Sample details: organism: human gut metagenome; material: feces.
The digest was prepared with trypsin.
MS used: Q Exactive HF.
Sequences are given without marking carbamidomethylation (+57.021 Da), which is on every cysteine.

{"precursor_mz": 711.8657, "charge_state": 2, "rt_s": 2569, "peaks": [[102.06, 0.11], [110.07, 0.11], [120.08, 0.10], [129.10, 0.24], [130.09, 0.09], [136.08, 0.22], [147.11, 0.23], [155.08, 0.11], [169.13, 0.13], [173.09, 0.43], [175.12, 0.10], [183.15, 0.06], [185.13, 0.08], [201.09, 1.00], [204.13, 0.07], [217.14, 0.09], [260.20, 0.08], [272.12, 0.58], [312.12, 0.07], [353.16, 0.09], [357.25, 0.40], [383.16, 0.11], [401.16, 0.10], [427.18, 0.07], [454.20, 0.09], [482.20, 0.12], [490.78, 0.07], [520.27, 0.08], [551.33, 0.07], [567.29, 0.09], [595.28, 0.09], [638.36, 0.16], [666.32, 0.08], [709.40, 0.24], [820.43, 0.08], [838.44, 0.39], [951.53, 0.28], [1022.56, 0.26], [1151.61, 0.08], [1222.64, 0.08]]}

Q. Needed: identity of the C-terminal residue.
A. Lysine [K].

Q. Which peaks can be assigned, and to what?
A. 147.11 (y1 +K), 260.20 (y2 +L), 357.25 (y3 +P), 551.33 (y5 +GH), 638.36 (y6 +S), 709.40 (y7 +A), 838.44 (y8 +E), 951.53 (y9 +L), 1022.56 (y10 +A), 1151.61 (y11 +E), 1222.64 (y12 +A), 201.09 (b2 +AE), 272.12 (b3 +A), 401.16 (b4 +E), 129.10 (y1-H2O), 130.09 (y1-NH3), 820.43 (y8-H2O), 383.16 (b4-H2O), 173.09 (a2), 185.13 (int AL), 353.16 (int ASGH), 102.06 (imm(E)), 110.07 (imm(H))

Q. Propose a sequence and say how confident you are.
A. AEAEALEASGHPLK
Confidence in the match: very high

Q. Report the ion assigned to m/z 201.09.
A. What appears at m/z 201.09 is b2, namely the first 2 residues (AE), charge 1+.

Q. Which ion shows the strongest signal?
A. m/z 201.09 is b2: the first 2 residues (AE), charge 1+.